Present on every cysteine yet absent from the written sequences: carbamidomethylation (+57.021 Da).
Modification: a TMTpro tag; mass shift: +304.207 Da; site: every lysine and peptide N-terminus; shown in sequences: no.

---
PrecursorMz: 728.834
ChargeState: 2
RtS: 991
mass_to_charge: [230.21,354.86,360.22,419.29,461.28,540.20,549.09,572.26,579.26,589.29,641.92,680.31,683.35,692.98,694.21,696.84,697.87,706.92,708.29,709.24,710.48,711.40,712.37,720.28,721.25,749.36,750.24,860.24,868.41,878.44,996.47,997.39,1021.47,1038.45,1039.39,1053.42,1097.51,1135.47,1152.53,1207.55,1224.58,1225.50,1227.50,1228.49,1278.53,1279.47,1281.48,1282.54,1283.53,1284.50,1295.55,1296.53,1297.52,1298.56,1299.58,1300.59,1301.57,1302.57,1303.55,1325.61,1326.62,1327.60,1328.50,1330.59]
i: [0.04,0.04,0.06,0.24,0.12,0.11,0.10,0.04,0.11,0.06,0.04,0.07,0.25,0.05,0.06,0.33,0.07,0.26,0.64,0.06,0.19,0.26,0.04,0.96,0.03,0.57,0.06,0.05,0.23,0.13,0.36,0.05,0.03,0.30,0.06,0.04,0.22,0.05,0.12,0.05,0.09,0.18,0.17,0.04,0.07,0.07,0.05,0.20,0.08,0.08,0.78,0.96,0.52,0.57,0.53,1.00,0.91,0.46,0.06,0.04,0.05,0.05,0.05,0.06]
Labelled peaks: y3 +QGR 360.22; y4 +T 461.28; y5 +Q 589.29; y6 +C 749.36; y7 +E 878.44; y8 +C 1038.45; b1 +N 419.29; b2 +C 579.26; b3 +E 708.29; b4 +C 868.41; b5 +Q 996.47; b6 +T 1097.51; b7 +Q 1225.50; b8 +G 1282.54; y5-NH3 572.26; y8-NH3 1021.47; b7-H2O 1207.55; a3 680.31; p-H2O++ 720.28; b3 M+1 709.24; y6 M+1 750.24; b5 M+1 997.39; y8 M+1 1039.39; b8 M+1 1283.53
Peptide: NCECQTQGR (firm, 99%)
Modifications: only the fixed ones
Matched intensity: 36%
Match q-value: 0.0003
Protein match: Integrin beta (Itgb2, A0A9K3Y824)
Location: 480-488
Protein's organism: Rattus norvegicus
Neutral mass: 1455.653 Da
Residues whose order the peaks leave open: none

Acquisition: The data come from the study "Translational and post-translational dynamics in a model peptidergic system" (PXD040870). The sample derives from Rattus norvegicus. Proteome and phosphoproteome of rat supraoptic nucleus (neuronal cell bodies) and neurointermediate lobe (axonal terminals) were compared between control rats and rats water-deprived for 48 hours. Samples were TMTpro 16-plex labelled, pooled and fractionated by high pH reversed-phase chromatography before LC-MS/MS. The sample: strain: Sprague Dawley; material: supraoptic nucleus (neuronal cell bodies); group: treatments mixed within TMT plex: control and 48 h water deprivation; fraction: 13. The protease used was trypsin. Setup: Orbitrap Fusion Lumos, CID. Expect fragment mass errors of up to 0.5 m/z.